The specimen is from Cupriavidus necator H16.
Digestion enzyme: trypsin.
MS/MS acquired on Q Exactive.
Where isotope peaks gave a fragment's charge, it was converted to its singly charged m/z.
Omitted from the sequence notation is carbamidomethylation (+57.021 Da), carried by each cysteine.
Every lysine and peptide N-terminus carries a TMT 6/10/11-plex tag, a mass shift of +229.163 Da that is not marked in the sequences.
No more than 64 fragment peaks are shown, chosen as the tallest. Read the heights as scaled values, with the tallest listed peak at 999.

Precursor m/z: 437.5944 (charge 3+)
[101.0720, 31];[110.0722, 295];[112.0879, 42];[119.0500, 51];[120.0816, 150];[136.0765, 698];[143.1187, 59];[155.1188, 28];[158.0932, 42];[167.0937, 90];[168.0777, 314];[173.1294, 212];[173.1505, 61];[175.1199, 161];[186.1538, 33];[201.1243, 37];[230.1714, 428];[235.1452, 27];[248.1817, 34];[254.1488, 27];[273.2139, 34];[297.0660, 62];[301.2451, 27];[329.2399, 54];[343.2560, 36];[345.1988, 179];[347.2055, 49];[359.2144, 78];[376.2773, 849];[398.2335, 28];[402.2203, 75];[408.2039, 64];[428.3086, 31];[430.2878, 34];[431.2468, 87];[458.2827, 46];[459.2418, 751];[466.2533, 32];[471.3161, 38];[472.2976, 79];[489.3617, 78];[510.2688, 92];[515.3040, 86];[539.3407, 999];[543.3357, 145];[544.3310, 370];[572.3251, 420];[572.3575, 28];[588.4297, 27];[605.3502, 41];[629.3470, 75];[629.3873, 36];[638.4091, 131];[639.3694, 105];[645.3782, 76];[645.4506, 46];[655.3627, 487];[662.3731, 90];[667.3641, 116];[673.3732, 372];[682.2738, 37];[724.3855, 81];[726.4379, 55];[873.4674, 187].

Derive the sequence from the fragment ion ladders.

Taking the precursor at m/z 437.5944 with its charge of 3+, we get a neutral mass of 1309.761 Da.

Series: y; read from: C-terminus; start: water plus a proton (19.018):
y1 376.2773: +357.2595 = K(+229.16)
y2 539.3407: +163.0634 = Y
y3 638.4091: +99.0684 = V
Spacing between the final y ion and MH+: 672.36 = a gap that this step does not resolve

b series, N-terminal end first, starting from the mass of a proton (1.007):
b1 345.1988: +344.1915 = D with the terminal +229.16
b2 402.2203: +57.0215 = G
b3 459.2418: +57.0215 = G
b4 572.3251: +113.0833 = L/I
b5 673.3732: +101.0481 = T
Beyond the last b ion, up to the whole peptide (MH+, less water): 619.38 = a gap that this step does not resolve

Matched peptide: DGGITVYK. Calculated mass: 1309.765 Da. The masses do not tell L from I, so that choice is not read from the ladders.

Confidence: 99%
Marked peaks: 376.28 y1 | 539.34 y2 | 638.41 y3 | 345.20 b1 | 402.22 b2 | 459.24 b3 | 572.33 b4 | 673.37 b5 | 655.36 b5-18 | 431.25 a3 | 544.33 a4 | 645.38 a5 | 173.13 int TV-28 | 201.12 int TV | 136.08 immonium Y | 230.17 cleaved tag